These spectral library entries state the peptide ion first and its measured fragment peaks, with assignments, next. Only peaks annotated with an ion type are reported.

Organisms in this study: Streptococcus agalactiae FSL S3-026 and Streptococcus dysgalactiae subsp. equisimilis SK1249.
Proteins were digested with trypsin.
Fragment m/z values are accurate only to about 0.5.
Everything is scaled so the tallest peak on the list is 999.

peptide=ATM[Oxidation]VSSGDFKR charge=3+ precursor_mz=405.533
521.90 / 999 y9++
448.35 / 361 y8++
225.66 / 229 y3++
382.18 / 194 y10+++
398.76 / 182 y7++
348.36 / 137 y9+++
173.00 / 79 b2
320.14 / 38 b3
355.24 / 34 y6++
506.28 / 29 b5
419.21 / 25 b4
311.83 / 24 y5++
Certainty: 0.99

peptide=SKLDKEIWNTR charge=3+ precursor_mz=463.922
588.05 / 999 y9++
576.29 / 157 y4
531.50 / 136 y8++
390.19 / 95 y3
407.94 / 91 b7++
216.09 / 72 b2
577.30 / 52 y4 M+1
572.37 / 31 b5
391.34 / 29 y3 M+1
689.37 / 26 y5
329.26 / 23 b3
Certainty: 0.99

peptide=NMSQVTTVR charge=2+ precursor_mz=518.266
790.46 / 999 y7
509.40 / 822 p-H2O++
476.31 / 419 y4
791.39 / 404 y7 M+1
246.03 / 271 b2
575.35 / 216 y5
703.40 / 198 y6
560.25 / 187 b5
375.23 / 176 y3
461.14 / 161 b4
218.04 / 144 a2
477.29 / 122 y4 M+1
661.28 / 101 b6
704.38 / 92 y6 M+1
274.12 / 67 y2
333.08 / 65 b3
576.36 / 63 y5 M+1
861.41 / 59 b8
462.00 / 56 b4 M+1
543.29 / 49 b5-NH3
561.24 / 49 b5 M+1
175.07 / 45 y1
443.22 / 45 b4-H2O
315.11 / 45 b3-H2O
762.33 / 36 b7
662.25 / 34 b6 M+1
772.44 / 32 y7-H2O
843.36 / 31 b8-H2O
644.27 / 31 b6-NH3
376.31 / 28 y3 M+1
Certainty: 0.99

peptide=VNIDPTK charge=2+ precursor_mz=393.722
573.32 / 999 y5
214.04 / 465 b2
574.29 / 320 y5 M+1
345.19 / 306 y3
460.22 / 266 y4
442.17 / 227 b4
687.35 / 173 y6
327.21 / 136 b3
197.03 / 80 b2-NH3
688.34 / 77 y6 M+1
461.21 / 73 y4 M+1
425.14 / 56 b4-NH3
640.39 / 28 b6
623.26 / 26 b6-NH3
Certainty: 0.99

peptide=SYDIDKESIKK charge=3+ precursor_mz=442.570
538.53 / 999 y9++
223.09 / 248 a2
529.53 / 140 y9-H2O++
480.96 / 87 y8++
251.06 / 79 b2
620.03 / 73 y10++
366.90 / 59 y6++
366.13 / 34 b3
Certainty: 0.99

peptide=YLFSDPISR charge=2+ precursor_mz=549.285
821.48 / 999 y7
822.46 / 429 y7 M+1
249.13 / 322 a2
277.13 / 320 b2
674.38 / 249 y6
472.30 / 202 y4
626.33 / 155 b5
540.29 / 146 p-H2O++
424.26 / 135 b3
411.40 / 131 y7++
587.37 / 94 y5
675.38 / 87 y6 M+1
511.27 / 57 b4
473.32 / 55 y4 M+1
627.33 / 51 b5 M+1
425.25 / 33 b3 M+1
588.35 / 27 y5 M+1
512.28 / 14 b4 M+1
836.45 / 14 b7
923.49 / 11 b8
Certainty: 0.99